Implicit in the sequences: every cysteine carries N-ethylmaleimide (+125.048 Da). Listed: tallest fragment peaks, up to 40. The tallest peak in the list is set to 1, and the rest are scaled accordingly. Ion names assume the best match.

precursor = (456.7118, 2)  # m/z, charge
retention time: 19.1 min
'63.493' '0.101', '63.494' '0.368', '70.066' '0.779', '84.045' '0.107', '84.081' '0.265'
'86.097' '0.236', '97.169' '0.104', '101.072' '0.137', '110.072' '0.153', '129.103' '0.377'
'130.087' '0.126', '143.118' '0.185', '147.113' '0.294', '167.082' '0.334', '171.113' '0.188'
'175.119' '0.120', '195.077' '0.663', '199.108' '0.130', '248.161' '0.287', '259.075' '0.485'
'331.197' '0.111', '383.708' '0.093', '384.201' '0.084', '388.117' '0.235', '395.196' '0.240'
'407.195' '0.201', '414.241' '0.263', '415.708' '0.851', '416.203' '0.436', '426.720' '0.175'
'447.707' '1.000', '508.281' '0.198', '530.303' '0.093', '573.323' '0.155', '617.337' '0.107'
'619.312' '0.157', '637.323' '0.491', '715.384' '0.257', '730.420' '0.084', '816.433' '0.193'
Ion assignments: 147.11 = y1, 248.16 = y2, 395.20 = y3, 508.28 = y4, 637.32 = y5, 129.10 = y1-H2O, 130.09 = y1-NH3, 331.20 = y3-CH4SO, 573.32 = y5-CH4SO, 619.31 = y5-H2O, 259.08 = b2-NH3, 388.12 = b3-NH3, 101.07 = a1, 447.71 = prec-H2O(2+), 84.05 = E-H2O immonium, 84.08 = K-NH3 immonium, 86.10 = L/I immonium
Leading candidate: QM(ox)ELM(ox)TK 99%
Modified residues: oxidation on M2 and oxidation on M5
Monoisotopic mass: 911.4092 Da
Precursor mass error: -0.2 ppm
Backbone bonds with an ion: 5 of 6
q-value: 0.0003
Observed mass: 911.409 Da
Order taken from the database: Q1-M2

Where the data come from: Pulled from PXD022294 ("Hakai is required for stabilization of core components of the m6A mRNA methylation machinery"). The sample derives from Drosophila melanogaster. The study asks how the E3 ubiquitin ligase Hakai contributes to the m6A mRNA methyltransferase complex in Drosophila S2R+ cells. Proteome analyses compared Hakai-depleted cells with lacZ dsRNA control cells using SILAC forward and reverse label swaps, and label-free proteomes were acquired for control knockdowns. Experimental condition: strain: S2R+; material: cells; genotype: control knockdown (lacZ dsRNA). Peptides were generated by digestion with trypsin. Instrument: Q Exactive Plus, HCD.